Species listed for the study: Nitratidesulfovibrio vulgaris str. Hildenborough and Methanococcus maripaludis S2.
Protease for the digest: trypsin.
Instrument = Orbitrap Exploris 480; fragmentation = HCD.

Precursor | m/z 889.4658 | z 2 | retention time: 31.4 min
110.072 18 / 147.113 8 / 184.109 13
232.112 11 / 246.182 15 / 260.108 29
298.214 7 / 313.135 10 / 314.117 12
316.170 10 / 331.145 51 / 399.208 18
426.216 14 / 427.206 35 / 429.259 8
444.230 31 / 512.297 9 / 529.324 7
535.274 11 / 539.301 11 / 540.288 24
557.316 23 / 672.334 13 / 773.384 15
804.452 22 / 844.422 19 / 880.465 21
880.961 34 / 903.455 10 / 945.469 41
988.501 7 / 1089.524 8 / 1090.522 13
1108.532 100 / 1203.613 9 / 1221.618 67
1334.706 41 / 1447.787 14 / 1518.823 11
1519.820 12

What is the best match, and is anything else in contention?
QMALLIYTATHSSDVK
Certainty: 0.99
Alternatives: none

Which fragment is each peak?
1108.532 y10; 1221.618 y11; 331.145 b3; 945.469 y9; 1334.706 y12; 427.206 b4-NH3; 880.961 precursor-NH3^2+; 444.230 b4; 260.108 b2; 540.288 b5-NH3; 557.316 b5; 880.465 precursor-H2O^2+; 844.422 y8; 110.072 imm. H; 246.182 y2; 773.384 y7; 1447.787 y13; 426.216 b4-H2O; 672.334 y6; 1090.522 y10-H2O; 1519.820 y14 M+1; 314.117 b3-NH3; 232.112 a2; 1518.823 y14; 535.274 y5; 539.301 b5-H2O; 313.135 b3-H2O; 316.170 int MAL; 1203.613 y11-H2O; 147.113 y1; 429.259 int MALL; 298.214 int ALL